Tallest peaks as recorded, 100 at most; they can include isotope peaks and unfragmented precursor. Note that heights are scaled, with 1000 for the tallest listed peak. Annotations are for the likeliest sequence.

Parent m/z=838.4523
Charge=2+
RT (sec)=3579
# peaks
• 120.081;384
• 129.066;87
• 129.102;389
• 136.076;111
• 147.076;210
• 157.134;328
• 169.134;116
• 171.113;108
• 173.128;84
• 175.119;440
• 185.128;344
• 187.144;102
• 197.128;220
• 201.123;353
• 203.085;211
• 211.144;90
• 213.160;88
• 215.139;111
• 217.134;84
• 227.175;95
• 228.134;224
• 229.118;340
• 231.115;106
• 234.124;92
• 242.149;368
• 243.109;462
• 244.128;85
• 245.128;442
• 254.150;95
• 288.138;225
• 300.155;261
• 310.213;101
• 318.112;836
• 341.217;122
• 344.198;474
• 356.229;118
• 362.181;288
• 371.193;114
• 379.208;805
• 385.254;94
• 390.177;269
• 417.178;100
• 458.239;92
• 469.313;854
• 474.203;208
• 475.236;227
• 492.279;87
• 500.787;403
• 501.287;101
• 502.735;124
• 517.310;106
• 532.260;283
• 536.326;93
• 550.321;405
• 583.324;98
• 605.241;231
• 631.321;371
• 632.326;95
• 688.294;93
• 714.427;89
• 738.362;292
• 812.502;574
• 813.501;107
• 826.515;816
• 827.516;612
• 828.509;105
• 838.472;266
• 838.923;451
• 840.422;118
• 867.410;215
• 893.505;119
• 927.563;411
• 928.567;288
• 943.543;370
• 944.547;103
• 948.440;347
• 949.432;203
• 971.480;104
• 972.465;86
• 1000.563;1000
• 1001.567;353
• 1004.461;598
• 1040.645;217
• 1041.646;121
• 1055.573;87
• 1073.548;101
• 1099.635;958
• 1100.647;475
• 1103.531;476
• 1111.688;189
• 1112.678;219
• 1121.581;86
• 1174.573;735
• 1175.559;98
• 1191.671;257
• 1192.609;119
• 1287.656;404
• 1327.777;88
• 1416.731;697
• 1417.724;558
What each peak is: 147.076 y2, 356.229 b3, 469.313 b4, 812.502 b7, 943.543 b8, 1000.563 b9, 500.787 b9++, 1099.635 b10, 550.321 b10++, 1416.731 b13, 129.066 y2-H2O, 242.149 y3-H2O, 211.144 b2-NH3, 288.138 internal VMG, 300.155 internal ADL, 318.112 internal MAD, 341.217 internal VQL, 344.198 internal PFV, 371.193 internal ADLA, 417.178 internal VMAD, 475.236 internal PFVM, 532.260 internal PFVMG, 120.081 immonium F, 501.287 b9++ M+1, 813.501 b7 M+1, 944.547 b8 M+1, 1001.567 b9 M+1, 1100.647 b10 M+1, 1417.724 b13 M+1
Top candidate: KVQLPFVMGVMADLAG, near certain, 99%
Calculated mass: 1674.8837 Da
Explained intensity: 40%
Neutral mass: 1674.890 Da
Peptide ends: one end was not made by the enzyme

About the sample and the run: Proteolysis was carried out with trypsin. Analysis was carried out on Q Exactive.